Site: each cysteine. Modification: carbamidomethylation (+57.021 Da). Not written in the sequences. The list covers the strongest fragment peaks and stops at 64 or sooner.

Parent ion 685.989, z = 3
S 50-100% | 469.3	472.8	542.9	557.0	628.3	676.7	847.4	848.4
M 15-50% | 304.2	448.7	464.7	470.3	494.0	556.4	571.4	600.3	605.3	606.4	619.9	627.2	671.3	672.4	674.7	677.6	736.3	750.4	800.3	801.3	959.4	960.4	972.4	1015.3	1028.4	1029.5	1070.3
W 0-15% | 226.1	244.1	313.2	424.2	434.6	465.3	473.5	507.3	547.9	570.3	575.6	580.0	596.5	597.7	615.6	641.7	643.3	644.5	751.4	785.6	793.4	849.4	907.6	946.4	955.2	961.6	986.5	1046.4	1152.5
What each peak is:
mz,ion
469.3,y4
570.3,y5 +T
671.3,y6 +T
800.3,y7 +E
986.5,y8 +W
494.0,y8 2+
615.6,y10 2+ +QD
793.4,y13 2+ +VQE
304.2,b2 +RF
1070.3,b8
600.3,b5-H3PO4
972.4,b8-H3PO4
580.0,b9-H3PO4 2+
619.9,b9-H2O 2+
955.2,b7 or b15 2+
470.3,y4 M+1
801.3,y7 M+1
Peptide candidates:
1. RFS(+79.97)VQEQDWETTPPKK (prob. 0.99)
Modifications: phosphorylation on S3
Elemental formula: C88H135N24O31P
Monoisotopic mass: 2054.9463 Da
Protein match: Ribosomal RNA small subunit methyltransferase NEP1 (Emg1, O35130)
Protein positions: 14-29
Protein's organism: Mus musculus
Stretches of unproven order: R1-F2, V4-E6, Q7-D8, P13-K16

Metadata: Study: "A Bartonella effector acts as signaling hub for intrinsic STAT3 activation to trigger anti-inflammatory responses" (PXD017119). Sample from Mus musculus. Sample conditions: strain: JAWS II; extract: TiO2 phosphopeptide enrichment. Tandem mass spectra were obtained on LTQ Orbitrap Elite. Fragment masses are of low resolution, good to about 0.5 m/z.